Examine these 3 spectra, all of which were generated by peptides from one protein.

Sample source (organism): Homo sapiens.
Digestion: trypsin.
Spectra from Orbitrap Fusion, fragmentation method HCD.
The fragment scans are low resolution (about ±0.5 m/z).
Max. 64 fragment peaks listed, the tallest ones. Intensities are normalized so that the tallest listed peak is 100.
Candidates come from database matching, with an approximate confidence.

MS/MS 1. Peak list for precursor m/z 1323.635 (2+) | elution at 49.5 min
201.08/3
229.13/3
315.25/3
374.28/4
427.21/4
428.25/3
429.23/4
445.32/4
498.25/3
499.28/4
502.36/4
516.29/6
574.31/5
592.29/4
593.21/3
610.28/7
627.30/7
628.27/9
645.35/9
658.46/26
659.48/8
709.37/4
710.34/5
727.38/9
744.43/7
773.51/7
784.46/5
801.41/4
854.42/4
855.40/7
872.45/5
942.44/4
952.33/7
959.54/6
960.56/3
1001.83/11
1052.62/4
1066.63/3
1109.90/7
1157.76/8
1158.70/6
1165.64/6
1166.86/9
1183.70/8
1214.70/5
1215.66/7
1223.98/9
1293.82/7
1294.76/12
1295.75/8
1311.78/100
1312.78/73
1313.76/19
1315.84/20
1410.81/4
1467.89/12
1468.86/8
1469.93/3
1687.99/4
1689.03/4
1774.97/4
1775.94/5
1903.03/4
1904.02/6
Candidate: AENNSEVGASGYGVPGPTWDRGANLK
Match probability: 99%
Labelled peaks: 374.28 = y3+; 445.32 = y4+; 502.36 = y5+; 658.46 = y6+; 1157.76 = y10+; 1214.70 = y11+; 1311.78 = y12+; 1410.81 = y13+; 1467.89 = y14+; 1774.97 = y17+; 1903.03 = y19+; 1001.83 = y20++; 1166.86 = y23++; 1223.98 = y24++; 201.08 = b2+; 315.25 = b3+; 429.23 = b4+; 516.29 = b5+; 645.35 = b6+; 744.43 = b7+; 801.41 = b8+; 872.45 = b9+; 1293.82 = y12-H2O+; 1294.76 = y12-NH3+; 498.25 = b5-H2O+; 499.28 = b5-NH3+; 627.30 = b6-H2O+; 628.27 = b6-NH3+; 727.38 = b7-NH3+; 784.46 = b8-NH3+; 854.42 = b9-H2O+; 855.40 = b9-NH3+; 942.44 = b10-NH3+; 659.48 = y6+ M+1; 1158.70 = y10+ M+1; 1295.75 = y12-NH3+ M+1; 1312.78 = y12+ M+1; 1468.86 = y14+ M+1; 1775.94 = y17+ M+1

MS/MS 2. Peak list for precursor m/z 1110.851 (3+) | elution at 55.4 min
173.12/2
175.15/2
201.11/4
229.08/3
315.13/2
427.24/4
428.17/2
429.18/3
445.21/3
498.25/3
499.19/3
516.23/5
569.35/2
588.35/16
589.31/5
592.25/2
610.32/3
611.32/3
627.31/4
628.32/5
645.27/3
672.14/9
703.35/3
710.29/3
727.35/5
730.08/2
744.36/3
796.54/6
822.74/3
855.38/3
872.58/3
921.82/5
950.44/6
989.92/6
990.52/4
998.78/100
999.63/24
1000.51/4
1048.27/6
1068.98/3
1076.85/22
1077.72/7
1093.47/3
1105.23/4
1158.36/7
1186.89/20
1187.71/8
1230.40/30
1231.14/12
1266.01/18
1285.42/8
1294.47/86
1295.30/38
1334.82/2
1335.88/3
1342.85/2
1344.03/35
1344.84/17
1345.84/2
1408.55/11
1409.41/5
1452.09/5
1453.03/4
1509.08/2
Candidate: AENNSEVGASGYGVPGPTWDRGANLKDYYSR
Match probability: 99%
Labelled peaks: 175.15 = y1+; 588.35 = y4+; 703.35 = y5+; 1342.85 = y11+; 672.14 = y11++; 998.78 = y17++; 1048.27 = y18++; 1076.85 = y19++; 1158.36 = y20++; 1186.89 = y21++; 1230.40 = y22++; 1266.01 = y23++; 1294.47 = y24++; 1344.03 = y25++; 1408.55 = y26++; 201.11 = b2+; 315.13 = b3+; 429.18 = b4+; 516.23 = b5+; 645.27 = b6+; 744.36 = b7+; 498.25 = b5-H2O+; 627.31 = b6-H2O+; 727.35 = b7-NH3+; 855.38 = b9-NH3+; 173.12 = a2+; 1285.42 = y24-H2O++ or y24-NH3++; 589.31 = y4+ M+1

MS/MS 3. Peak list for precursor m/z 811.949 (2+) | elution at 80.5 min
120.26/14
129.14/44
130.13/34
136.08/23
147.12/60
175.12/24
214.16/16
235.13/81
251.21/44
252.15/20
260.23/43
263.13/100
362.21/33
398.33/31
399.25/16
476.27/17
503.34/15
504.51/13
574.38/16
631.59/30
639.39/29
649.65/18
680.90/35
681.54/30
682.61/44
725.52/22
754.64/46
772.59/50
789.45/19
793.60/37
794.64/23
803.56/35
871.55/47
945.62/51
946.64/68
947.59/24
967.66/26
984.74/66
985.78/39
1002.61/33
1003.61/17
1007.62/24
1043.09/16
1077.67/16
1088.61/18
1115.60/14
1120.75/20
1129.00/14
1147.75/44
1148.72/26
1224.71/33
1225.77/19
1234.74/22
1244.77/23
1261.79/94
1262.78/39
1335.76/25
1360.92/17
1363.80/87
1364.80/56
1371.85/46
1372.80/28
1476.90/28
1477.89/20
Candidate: DFVNYLVRINEIK
Match probability: 99%
Labelled peaks: 147.12 = y1+; 260.23 = y2+; 503.34 = y4+; 772.59 = y6+; 871.55 = y7+; 984.74 = y8+; 1147.75 = y9+; 574.38 = y9++; 1261.79 = y10+; 631.59 = y10++; 1360.92 = y11+; 680.90 = y11++; 754.64 = y12++; 263.13 = b2+; 362.21 = b3+; 476.27 = b4+; 639.39 = b5+; 1007.62 = b8+; 1120.75 = b9+; 1234.74 = b10+; 1363.80 = b11+; 682.61 = b11++; 1476.90 = b12+; 129.14 = y1-H2O+; 967.66 = y8-NH3+; 1244.77 = y10-NH3+; 235.13 = a2+; 1335.76 = a11+; 120.26 = imm. F; 136.08 = imm. Y; 985.78 = y8+ M+1; 1148.72 = y9+ M+1; 1262.78 = y10+ M+1; 1364.80 = b11+ M+1; 1477.89 = b12+ M+1

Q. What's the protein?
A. ATP-dependent RNA helicase A (DHX9, Q08211).

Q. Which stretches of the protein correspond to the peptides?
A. DFVNYLVRINEIK (64-76), AENNSEVGASGYGVPGPTWDRGANLK (121-146), AENNSEVGASGYGVPGPTWDRGANLKDYYSR (121-151).

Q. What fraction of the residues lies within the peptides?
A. In residues: 44 of 1270, or 3%.